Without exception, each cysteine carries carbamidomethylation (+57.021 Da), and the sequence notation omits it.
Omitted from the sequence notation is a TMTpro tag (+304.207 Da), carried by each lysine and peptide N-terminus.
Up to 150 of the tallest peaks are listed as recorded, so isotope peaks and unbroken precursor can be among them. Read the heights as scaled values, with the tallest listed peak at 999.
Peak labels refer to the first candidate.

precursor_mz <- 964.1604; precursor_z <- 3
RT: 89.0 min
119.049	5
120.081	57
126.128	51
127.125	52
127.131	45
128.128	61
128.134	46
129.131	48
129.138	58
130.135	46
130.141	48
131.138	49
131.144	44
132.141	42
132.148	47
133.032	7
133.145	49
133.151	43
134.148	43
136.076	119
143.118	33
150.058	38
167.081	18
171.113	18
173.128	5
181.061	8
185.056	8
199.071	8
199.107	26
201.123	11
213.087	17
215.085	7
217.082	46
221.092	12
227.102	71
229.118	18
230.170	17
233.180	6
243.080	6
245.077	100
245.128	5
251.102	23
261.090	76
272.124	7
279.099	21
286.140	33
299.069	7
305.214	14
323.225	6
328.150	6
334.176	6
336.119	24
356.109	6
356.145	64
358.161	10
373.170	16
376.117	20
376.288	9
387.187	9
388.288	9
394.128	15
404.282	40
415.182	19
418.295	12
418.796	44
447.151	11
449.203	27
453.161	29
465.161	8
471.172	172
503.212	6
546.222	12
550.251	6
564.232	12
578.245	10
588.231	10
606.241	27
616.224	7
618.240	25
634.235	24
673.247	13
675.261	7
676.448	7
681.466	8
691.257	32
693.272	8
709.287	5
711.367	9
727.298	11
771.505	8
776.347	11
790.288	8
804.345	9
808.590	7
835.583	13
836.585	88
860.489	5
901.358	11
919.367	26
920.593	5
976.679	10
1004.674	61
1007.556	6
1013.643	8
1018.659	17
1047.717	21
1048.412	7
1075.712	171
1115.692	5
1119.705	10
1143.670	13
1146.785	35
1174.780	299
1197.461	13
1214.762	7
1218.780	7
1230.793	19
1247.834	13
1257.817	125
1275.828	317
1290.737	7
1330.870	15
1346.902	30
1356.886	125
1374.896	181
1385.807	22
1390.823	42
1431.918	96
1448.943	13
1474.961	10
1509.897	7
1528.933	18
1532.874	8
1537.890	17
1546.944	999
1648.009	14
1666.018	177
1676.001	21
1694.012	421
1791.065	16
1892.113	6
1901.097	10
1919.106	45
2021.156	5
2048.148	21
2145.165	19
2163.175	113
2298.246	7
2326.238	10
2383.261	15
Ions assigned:
150.058: y1 +M
279.099: y2 +E
394.128: y3 +D
564.232: y5 +GL
727.298: y6 +Y
1197.461: y10
404.282: b1 +V
836.585: b2 +K
418.796: b2++
1004.674: b4 +PA
1075.712: b5 +A
1174.780: b6 +V
1275.828: b7 +T
1374.896: b8 +V
1431.918: b9 +G
1546.944: b10 +D
1694.012: b11 +F
1791.065: b12 +P
261.090: y2-H2O
376.117: y3-H2O
546.222: y5-H2O
709.287: y6-H2O
1257.817: b7-H2O
1356.886: b8-H2O
1528.933: b10-H2O
1676.001: b11-H2O
376.288: a1
808.590: a2
976.679: a4
1047.717: a5
1146.785: a6
1247.834: a7
1346.902: a8
1666.018: a11
143.118: int(AV-CO)
171.113: int(AV)
173.128: int(VT-CO)
199.107: int(PE-CO)
201.123: int(VT)
217.082: int(ED-CO)
221.092: int(YG)
227.102: int(PE)
229.118: int(LD)
245.077: int(ED)
245.128: int(FP)
272.124: int(VGD)
286.140: int(GLD)
334.176: int(YGL)
336.119: int(DYG)
356.145: int(PEE)
358.161: int(LDE)
373.170: int(TVGD)
415.182: int(GLDE)
449.203: int(DYGL)
465.161: int(EDYG)
471.172: int(PEED)
503.212: int(FPEE)
634.235: int(PEEDY)
691.257: int(PEEDYG)
120.081: immonium F
136.076: immonium Y
305.214: intact tag
126.128: tag reporter
127.125: tag reporter
127.131: tag reporter
128.128: tag reporter
128.134: tag reporter
129.131: tag reporter
129.138: tag reporter
130.135: tag reporter
130.141: tag reporter
131.138: tag reporter
131.144: tag reporter
132.141: tag reporter
132.148: tag reporter
133.145: tag reporter
133.151: tag reporter
134.148: tag reporter
Likeliest peptide: VKPAAVTVGDFPEEDYGLDEM
Reliability: 99%
Modified residues: only the fixed ones
Molecular formula: C117[13C]14H202N24[15N]4O42S
Precursor mass error: -0.3 ppm
Cleavages seen: 16 of 20

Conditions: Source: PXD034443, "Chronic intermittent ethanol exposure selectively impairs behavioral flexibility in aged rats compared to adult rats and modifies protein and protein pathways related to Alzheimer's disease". The sample comes from Rattus norvegicus. Conditions of this sample: material: hippocampus; time: young adult (8 weeks old at start); tmt mix: ethanol gavage and water gavage rats; fraction: 22. The peptides come from proteins digested with trypsin. MS/MS acquired on Q Exactive HF.